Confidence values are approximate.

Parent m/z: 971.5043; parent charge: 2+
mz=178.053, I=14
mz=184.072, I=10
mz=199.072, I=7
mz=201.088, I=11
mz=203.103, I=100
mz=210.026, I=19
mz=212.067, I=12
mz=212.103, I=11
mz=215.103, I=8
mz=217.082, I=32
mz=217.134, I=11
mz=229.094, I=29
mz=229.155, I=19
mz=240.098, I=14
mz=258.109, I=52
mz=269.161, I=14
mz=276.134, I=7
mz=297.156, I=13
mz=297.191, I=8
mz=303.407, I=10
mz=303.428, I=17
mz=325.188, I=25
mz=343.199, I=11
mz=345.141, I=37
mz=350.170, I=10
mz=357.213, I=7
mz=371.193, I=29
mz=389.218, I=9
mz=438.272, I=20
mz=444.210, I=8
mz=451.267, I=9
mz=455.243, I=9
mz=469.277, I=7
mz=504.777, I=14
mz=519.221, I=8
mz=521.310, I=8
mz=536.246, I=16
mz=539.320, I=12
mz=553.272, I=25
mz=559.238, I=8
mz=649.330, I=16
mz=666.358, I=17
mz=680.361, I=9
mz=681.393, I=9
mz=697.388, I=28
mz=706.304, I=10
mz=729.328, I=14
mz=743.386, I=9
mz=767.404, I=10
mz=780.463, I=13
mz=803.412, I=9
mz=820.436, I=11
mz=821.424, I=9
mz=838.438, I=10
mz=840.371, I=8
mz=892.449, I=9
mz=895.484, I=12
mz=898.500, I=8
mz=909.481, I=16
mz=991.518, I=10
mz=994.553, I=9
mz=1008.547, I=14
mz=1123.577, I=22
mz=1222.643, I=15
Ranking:
1) NNPGGLLTAAVDVSEQFLP (0.99)
Precursor mass error: +5.0 ppm
Matched intensity: 41%
Source protein: Carboxy-terminal-processing protease (ctpA, A0A0S4L0D6)
Position in protein: 239-257
Protein's organism: Candidatus Nitrospira
Identified fragments:
- 212.07: b2-NH3
- 212.10: PGG internal
- 229.09: b2
- 229.16: y2
- 325.19: PGGL internal
- 343.20: TAAV internal
- 345.14: SEQ internal
- 357.21: LTAA internal
- 389.22: QFL internal
- 438.27: PGGLL internal
- 444.21: VSEQ internal
- 536.25: b6-NH3
- 539.32: PGGLLT internal
- 553.27: b6
- 649.33: b7-NH3
- 666.36: b7
- 767.40: b8
- 820.44: b9-H2O
- 821.42: b9-NH3
- 838.44: b9
- 892.45: b10-NH3
- 909.48: b10
- 991.52: b11-NH3
- 1008.55: b11
- 1123.58: b12
- 1222.64: b13

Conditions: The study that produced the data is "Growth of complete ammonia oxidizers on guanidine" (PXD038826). Species of origin: Candidatus Nitrospira inopinata. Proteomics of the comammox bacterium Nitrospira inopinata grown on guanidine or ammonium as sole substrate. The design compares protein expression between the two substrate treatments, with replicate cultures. Digestion was done with trypsin. Fragment spectra were generated by HCD and measured on Q Exactive HF.